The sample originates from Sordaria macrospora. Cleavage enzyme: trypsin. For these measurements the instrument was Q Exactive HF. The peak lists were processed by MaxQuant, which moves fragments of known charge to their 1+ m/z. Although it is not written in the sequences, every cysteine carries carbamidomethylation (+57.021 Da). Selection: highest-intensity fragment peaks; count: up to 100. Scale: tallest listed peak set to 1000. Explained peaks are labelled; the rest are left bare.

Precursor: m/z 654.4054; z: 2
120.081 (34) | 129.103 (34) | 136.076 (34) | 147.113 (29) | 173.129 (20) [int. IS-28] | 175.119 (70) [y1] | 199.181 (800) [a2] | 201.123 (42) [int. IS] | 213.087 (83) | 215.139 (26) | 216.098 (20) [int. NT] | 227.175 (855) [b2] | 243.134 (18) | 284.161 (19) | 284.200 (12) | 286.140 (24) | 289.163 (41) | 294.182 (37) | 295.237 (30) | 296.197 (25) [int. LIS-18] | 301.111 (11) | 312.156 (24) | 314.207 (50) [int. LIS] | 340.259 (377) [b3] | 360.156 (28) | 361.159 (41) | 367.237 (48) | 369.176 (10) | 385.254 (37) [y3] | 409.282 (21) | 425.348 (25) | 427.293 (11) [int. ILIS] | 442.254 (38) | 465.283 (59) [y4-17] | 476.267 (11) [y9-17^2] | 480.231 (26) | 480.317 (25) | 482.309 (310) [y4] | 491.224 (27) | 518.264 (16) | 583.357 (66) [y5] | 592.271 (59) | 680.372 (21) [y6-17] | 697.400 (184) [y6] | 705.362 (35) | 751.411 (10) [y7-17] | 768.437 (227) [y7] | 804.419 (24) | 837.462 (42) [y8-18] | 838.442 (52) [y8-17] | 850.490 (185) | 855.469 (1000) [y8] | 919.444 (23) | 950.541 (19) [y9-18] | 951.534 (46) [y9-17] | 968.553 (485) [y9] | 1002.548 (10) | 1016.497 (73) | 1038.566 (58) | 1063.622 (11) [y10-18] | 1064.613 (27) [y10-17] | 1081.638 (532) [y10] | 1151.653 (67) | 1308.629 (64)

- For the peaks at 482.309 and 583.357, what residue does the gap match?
  The spacing comes out at 101.048. That corresponds to threonine (T), residue mass 101.048.

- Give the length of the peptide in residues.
  12 residues in total.

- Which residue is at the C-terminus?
  Arginine, written R.

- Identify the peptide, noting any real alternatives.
  1. LILISANTPPLR (prob. 99%)

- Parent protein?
  Ribosomal protein eL8/eL30/eS12/Gadd45 domain-containing protein (SMACR_05515, A0A8S8ZXR1), residues 44 to 55.

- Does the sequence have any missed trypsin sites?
  None.